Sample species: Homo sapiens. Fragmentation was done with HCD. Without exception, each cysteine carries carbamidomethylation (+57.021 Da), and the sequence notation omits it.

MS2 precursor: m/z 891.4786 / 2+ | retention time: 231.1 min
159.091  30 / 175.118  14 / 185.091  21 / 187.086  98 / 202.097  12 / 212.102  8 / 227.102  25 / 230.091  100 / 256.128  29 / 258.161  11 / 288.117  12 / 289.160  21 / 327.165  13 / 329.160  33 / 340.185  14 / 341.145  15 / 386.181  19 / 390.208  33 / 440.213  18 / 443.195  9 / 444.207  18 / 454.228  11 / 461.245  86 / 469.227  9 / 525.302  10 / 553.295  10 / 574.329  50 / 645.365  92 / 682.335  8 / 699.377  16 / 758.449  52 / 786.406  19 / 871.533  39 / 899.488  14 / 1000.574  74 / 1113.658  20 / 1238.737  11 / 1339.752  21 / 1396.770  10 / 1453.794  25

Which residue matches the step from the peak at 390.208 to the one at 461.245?
The observed gap, 71.037, agrees with the residue mass of alanine (A), 71.037.

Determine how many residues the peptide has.
A total of 17 residues.

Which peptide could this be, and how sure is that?
- [Carbamyl]-WVGGPEIELIAIATGGR, probability 99%

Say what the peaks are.
159.09  imm W
175.12  y1
202.10  a1
212.10  int(GGP)
227.10  int(PE)
230.09  b1
289.16  y3
329.16  b2
340.19  int(PEI)
341.15  int(GGPE)
386.18  b3
390.21  y4
461.25  y5
469.23  int(PEIE)
574.33  y6
645.37  y7
758.45  y8
871.53  y9
1000.57  y10
1113.66  y11
1339.75  y13
1396.77  y14
1453.79  y15

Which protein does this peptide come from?
T-complex protein 1 subunit epsilon (CCT5, P48643), residues 324 to 340.